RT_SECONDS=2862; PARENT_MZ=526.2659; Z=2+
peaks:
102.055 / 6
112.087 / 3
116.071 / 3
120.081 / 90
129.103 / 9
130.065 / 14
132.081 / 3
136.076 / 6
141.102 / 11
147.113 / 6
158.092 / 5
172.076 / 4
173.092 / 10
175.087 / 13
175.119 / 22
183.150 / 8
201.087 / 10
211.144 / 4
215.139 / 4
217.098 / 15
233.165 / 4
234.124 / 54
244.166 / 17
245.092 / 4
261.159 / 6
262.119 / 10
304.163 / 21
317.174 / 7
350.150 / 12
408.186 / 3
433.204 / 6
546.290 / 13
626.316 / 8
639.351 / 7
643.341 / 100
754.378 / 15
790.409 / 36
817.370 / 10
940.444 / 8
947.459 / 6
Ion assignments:
y1 175.119
y2 304.163
y3 433.204
y4 546.290
y5 643.341
y6 790.409
b2 262.119
y1-NH3 158.092
y5-NH3 626.316
b2-NH3 245.092
a2 234.124
int(PL-CO) 183.150
int(PL) 211.144
imm. E 102.055
imm. R-NH3 112.087
imm. F 120.081
Likeliest peptide: NFFPLEER
ID confidence: confident, 99%
Modifications: none
Precursor mass error: +3.6 ppm
Share of listed intensity explained: 66%
Measured neutral mass: 1050.517 Da
Stretches of unproven order: N1-F2

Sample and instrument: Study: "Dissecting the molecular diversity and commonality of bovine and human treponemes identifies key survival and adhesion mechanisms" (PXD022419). Conditions of this sample: organism: Treponema pedis; material: cell pellet. The digest was prepared with trypsin. Spectra were acquired on Q Exactive.